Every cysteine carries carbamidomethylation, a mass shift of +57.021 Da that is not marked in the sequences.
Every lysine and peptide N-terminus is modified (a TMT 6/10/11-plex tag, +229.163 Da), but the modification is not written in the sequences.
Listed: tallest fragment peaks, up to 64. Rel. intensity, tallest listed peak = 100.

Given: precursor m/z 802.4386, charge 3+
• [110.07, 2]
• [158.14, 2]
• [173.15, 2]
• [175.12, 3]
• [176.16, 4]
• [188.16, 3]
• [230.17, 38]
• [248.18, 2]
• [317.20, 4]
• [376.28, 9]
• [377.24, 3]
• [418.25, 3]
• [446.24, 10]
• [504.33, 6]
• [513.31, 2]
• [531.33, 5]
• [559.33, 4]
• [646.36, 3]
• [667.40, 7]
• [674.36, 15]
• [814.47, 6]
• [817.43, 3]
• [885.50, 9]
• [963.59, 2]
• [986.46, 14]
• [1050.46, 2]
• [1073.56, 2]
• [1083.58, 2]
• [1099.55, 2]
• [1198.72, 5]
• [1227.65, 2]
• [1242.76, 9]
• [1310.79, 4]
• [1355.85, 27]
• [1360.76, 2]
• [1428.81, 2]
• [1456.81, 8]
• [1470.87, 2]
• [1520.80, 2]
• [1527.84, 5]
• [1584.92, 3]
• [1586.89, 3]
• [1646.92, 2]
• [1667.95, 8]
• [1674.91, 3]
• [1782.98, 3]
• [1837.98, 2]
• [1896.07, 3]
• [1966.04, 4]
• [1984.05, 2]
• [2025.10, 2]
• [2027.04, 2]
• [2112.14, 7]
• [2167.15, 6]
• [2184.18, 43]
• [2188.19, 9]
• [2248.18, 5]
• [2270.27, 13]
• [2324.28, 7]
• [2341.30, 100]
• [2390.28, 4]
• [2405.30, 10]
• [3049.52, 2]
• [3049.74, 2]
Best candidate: SEIDM(+15.99)NDIKAFYQK 99%
Modifications: oxidation on M5; Chemical formula: C99[13C]12H176N21[15N]3O32S; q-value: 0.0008; Precursor neutral mass: 2404.294 Da; Residues whose order the peaks leave open: none
Annotated peaks: 230.17 = cleaved tag | 317.20 = b1 | 376.28 = y1 | 418.25 = a2 | 446.24 = b2 | 504.33 = y2 | 531.33 = a3 | 559.33 = b3 | 646.36 = a4 | 667.40 = y3 | 674.36 = b4 | 814.47 = y4 | 885.50 = y5 | 986.46 = b7-CH4SO | 1050.46 = b7 | 1099.55 = b8-CH4SO | 1242.76 = y6 | 1355.85 = y7 | 1456.81 = b9-CH4SO | 1470.87 = y8 | 1520.80 = b9 | 1527.84 = b10-CH4SO | 1584.92 = y9 | 1667.95 = y10-CH4SO | 1674.91 = b11-CH4SO | 1782.98 = y11-CH4SO | 1837.98 = b12-CH4SO | 1896.07 = y12-CH4SO | 1966.04 = b13-CH4SO | 2025.10 = y13-CH4SO | 2405.30 = parent

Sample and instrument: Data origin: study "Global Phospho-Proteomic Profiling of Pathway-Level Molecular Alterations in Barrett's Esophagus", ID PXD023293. Derived from Homo sapiens. Sample conditions: material: esophageal biopsy; multiplexed: Barrett's esophagus, paired adjacent normal and non-Barrett's control biopsies. Protein digestion was performed with trypsin. Acquisition instrument: Q Exactive HF-X. Fragment peaks have been charge-reduced to 1+ wherever their charge could be determined.